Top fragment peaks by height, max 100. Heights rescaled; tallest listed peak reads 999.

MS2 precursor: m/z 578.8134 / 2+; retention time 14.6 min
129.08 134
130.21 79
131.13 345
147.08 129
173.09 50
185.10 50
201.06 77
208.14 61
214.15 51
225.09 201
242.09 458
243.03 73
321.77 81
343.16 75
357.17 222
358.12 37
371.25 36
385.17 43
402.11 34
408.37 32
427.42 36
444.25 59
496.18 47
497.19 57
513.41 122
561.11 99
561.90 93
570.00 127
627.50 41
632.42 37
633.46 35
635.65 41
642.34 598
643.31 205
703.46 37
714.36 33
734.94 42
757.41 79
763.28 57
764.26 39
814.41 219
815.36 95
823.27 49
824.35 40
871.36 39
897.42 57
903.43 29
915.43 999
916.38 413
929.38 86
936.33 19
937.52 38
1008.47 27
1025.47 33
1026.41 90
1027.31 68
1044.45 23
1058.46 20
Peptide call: LQTGDPTSPIK (0.99)
Mods: none
Calculated mass: 1155.6136 Da
Intensity explained: 70%
Backbone bonds with an ion: 7 of 10
Organism: Mus musculus
Neutral mass: 1155.612 Da
Residues the ladder does not order: L1-Q2, P6-T7, P9-I10
Peak assignments:
129.08,y(1)-H2O
147.08,y(1)
214.15,a(2)
225.09,b(2)-NH3
242.09,b(2)
321.77,y(6)++
343.16,b(3)
357.17,y(3)
358.12,y(3) 13C
444.25,y(4)
497.19,b(5)-H2O
513.41,y(10)-H2O++
570.00,precursor-H2O++
642.34,y(6)
643.31,y(6) 13C
757.41,y(7)
814.41,y(8)
815.36,y(8) 13C
915.43,y(9)
916.38,y(9) 13C
1025.47,y(10)-H2O
1026.41,y(10)-NH3
1027.31,y(10)-NH3 13C

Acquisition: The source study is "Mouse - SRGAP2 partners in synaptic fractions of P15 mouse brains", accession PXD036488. Source species: Mus musculus. Synaptic membranes were prepared by subcellular fractionation and solubilised in CHAPS, then co-immunoprecipitated with antibody cross-linked to protein G magnetic beads. Proteins were digested on the beads with trypsin/LysC and desalted on C18 StageTips. LC-MS/MS was run on an Orbitrap Fusion. Conditions of this sample: strain: Swiss; material: brain synaptic membrane fraction; time: postnatal day 15; extract: co-immunoprecipitation, on-bead tryptic digest. The protease here was trypsin. The instrument in this experiment was Orbitrap Fusion; ions were fragmented by HCD. Expect fragment mass errors of up to 0.5 m/z.